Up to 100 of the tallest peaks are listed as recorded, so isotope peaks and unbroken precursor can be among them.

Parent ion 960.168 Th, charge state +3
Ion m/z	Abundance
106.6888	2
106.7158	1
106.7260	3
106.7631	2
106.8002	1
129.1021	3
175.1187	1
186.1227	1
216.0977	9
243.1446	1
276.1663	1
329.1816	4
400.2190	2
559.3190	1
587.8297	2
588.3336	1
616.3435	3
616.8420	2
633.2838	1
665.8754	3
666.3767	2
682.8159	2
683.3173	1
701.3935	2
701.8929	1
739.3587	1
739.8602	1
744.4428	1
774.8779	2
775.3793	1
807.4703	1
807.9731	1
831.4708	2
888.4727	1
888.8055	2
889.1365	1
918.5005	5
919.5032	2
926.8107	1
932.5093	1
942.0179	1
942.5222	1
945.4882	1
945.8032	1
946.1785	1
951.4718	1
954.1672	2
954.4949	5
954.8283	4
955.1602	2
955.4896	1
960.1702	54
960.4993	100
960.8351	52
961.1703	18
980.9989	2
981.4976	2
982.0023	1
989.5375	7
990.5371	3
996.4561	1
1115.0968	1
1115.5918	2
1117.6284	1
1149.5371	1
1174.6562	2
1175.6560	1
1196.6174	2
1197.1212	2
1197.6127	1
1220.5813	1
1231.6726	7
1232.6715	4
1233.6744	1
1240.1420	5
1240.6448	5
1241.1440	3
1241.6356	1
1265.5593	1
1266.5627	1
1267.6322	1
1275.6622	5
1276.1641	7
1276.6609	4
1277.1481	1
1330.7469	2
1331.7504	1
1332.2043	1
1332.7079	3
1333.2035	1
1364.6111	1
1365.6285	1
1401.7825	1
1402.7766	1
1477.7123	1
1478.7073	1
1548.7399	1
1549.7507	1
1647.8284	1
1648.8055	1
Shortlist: {"TNIASYSCRPGDVIAVGGKASSQQLVTR": "firm"}
Mods: none
From protein: Small ribosomal subunit protein uS4 (rpsD, B2UNG3)
Location: 127-154
Species: Akkermansia muciniphila
Neutral mass: 2877.482 Da
Marked peaks: y1 (175.1187) | internal-GK (186.1227) | b2 (216.0977) | internal-GGK (243.1446) | y2 (276.1663) | b3 (329.1816) | b4 (400.2190) | y10 2+ (559.3190) | y11 2+ (587.8297) | y11 2+ iso1 (588.3336) | y12 2+ (616.3435) | y12 2+ iso1 (616.8420) | b12 2+ (633.2838) | y13 2+ (665.8754) | y13 2+ iso1 (666.3767) | b13 2+ (682.8159) | b13 2+ iso1 (683.3173) | y14 2+ (701.3935) | y14 2+ iso1 (701.8929) | b14 2+ (739.3587) | b14 2+ iso1 (739.8602) | y6 (744.4428) | b15 2+ (774.8779) | b15 2+ iso1 (775.3793) | y16 2+ (807.4703) | y16 2+ iso1 (807.9731) | y7 (831.4708) | y26 3+ (888.4727) | y26 3+ iso1 (888.8055) | y26 3+ iso2 (889.1365) | y8 (918.5005) | y8 iso1 (919.5032) | y19 2+ (942.0179) | y19 2+ iso1 (942.5222) | b19 2+ (945.4882) | precursor-H2O 3+ (954.1672) | precursor-NH3 3+ (954.4949) | precursor-NH3 3+ iso1 (954.8283) | precursor-NH3 3+ iso2 (955.1602) | precursor-NH3 3+ iso3 (955.4896) | precursor 3+ (960.1702) | precursor 3+ iso1 (960.4993) | precursor 3+ iso2 (960.8351) | precursor 3+ iso3 (961.1703) | b20 2+ (980.9989) | b20 2+ iso1 (981.4976) | b20 2+ iso2 (982.0023) | y9 (989.5375) | y9 iso1 (990.5371) | b9 (996.4561) | y22 2+ (1115.0968) | y22 2+ iso1 (1115.5918) | y10 (1117.6284) | y11 (1174.6562) | y11 iso1 (1175.6560) | y23 2+ (1196.6174) | y23 2+ iso1 (1197.1212) | y23 2+ iso2 (1197.6127) | y12 (1231.6726) | y12 iso1 (1232.6715) | y12 iso2 (1233.6744) | y24 2+ (1240.1420) | y24 2+ iso1 (1240.6448) | y24 2+ iso2 (1241.1440) | y24 2+ iso3 (1241.6356) | b12 (1265.5593) | b12 iso1 (1266.5627) | y25 2+ (1275.6622) | y25 2+ iso1 (1276.1641) | y25 2+ iso2 (1276.6609) | y13 (1330.7469) | y13 iso1 (1331.7504) | y26 2+ (1332.2043) | y26 2+ iso1 (1332.7079) | y26 2+ iso2 (1333.2035) | b13 (1364.6111) | y14 (1401.7825) | y14 iso1 (1402.7766) | b14 (1477.7123) | b14 iso1 (1478.7073) | b15 (1548.7399) | b15 iso1 (1549.7507) | b16 (1647.8284)

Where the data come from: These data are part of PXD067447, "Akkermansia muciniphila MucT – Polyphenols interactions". Organism(s): Akkermansia muciniphila ATCC BAA-835. The sample: strain: MucT (ATCC BAA-835); material: cells; medium: basal medium; treatment: vehicle control; time: 21 h. Peptides were generated by digestion with trypsin. MS2 spectra: HCD, acquired on Orbitrap Exploris 480.